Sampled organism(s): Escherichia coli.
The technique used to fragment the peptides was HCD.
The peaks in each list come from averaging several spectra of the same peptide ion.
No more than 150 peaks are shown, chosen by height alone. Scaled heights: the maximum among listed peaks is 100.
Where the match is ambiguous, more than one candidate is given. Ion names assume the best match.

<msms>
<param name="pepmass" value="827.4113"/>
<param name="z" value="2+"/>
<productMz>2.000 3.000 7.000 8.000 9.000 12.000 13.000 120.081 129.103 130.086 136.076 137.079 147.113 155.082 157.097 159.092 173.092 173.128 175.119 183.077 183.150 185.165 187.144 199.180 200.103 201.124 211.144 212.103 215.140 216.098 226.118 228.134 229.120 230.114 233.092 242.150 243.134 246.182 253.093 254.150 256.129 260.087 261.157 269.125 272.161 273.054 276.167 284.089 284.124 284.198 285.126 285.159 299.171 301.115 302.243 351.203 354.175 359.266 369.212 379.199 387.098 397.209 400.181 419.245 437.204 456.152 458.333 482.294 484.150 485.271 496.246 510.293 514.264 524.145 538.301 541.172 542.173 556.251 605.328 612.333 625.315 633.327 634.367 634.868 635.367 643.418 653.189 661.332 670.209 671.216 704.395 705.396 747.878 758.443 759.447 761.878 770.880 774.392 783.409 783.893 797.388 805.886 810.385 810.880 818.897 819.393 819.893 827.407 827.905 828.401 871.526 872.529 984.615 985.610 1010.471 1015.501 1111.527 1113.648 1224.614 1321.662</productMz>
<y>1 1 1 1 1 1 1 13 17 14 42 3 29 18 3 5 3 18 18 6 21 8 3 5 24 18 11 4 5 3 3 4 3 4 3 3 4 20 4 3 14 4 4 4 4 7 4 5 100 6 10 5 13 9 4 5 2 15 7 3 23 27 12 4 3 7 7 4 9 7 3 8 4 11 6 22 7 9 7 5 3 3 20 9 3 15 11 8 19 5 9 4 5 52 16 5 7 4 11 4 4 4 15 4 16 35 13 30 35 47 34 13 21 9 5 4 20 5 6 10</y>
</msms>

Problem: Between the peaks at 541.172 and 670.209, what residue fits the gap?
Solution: Observed difference: 129.037. Matching residue: glutamate (E). Residue mass: 129.043.

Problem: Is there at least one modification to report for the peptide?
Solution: Yes, the peptide has cyclised carbamidomethylation on C1 and deamidation on N9.

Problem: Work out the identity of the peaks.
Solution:
y1-H2O: 129.103
y1-NH3: 130.086
y1: 147.113
y2: 246.182
int NPG: 269.125
b2: 273.054
int PGE: 284.124
int PGE 13C: 285.126
int GQV: 285.159
int N(deam)GQ: 301.115
y3: 359.266
b3: 387.098
int PGEL: 397.209
int N(deam)GQV: 400.181
a4: 456.152
y4: 458.333
b4: 484.150
int PGELL: 510.293
b5-NH3: 524.145
b5: 541.172
b5 13C: 542.173
int PGELLN(deam): 625.315
y12++: 634.367
y12++ 13C: 634.868
y12++ 13C2: 635.367
y6: 643.418
b6-NH3: 653.189
b6: 670.209
b6 13C: 671.216
y7: 758.443
y7 13C: 759.447
p-NH3++: 818.897
p++: 827.407
p++ 13C: 827.905
p++ 13C2: 828.401
y8: 871.526
y8 13C: 872.529
y9: 984.615
y9 13C: 985.610
y10: 1113.648

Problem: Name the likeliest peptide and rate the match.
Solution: C(pyrocam)ENPGELLN(deam)GQVIVK, near certain

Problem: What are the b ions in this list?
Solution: b2, b3, b4, b5 and b6.

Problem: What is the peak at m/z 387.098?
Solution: The annotation at m/z 387.098 is b3, which stands for the first 3 residues (CEN), charge 1+.

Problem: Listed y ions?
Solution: y1, y2, y3, y4, y6, y7, y8, y9, y10 and y12.